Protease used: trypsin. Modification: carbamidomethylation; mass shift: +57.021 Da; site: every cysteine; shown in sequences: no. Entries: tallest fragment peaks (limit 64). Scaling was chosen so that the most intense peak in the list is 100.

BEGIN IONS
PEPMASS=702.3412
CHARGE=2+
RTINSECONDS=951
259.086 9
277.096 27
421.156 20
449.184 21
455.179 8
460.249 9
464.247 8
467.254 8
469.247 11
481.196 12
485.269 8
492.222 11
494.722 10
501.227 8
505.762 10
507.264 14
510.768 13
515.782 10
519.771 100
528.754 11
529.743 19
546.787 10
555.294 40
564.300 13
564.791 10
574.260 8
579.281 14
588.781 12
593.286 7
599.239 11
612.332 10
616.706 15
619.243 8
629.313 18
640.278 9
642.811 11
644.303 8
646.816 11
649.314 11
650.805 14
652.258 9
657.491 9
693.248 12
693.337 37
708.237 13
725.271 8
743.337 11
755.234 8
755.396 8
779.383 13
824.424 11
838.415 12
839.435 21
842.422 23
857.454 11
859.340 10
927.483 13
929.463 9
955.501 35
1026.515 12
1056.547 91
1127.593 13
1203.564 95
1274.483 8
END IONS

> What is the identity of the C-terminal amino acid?
It is glutamate (E).

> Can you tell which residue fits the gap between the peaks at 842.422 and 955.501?
Subtraction gives 113.079, which matches the residue mass of leucine or isoleucine (L/I) (113.084).

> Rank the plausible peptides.
VTPKGETELTAEE [99%]

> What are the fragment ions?
| m/z | ion |
|---|---|
| 259.086 | y2-H2O |
| 277.096 | y2 |
| 449.184 | y4 |
| 469.247 | b9-H2O²⁺ |
| 519.771 | b10-H2O²⁺ |
| 555.294 | b11-H2O²⁺ |
| 564.300 | b11²⁺ |
| 593.286 | y11-H2O²⁺ |
| 612.332 | b6 |
| 644.303 | y12-NH3²⁺ |
| 693.337 | precursor-H2O²⁺ |
| 842.422 | b8 |
| 955.501 | b9 |
| 1056.547 | b10 |
| 1127.593 | b11 |
| 1203.564 | y11 |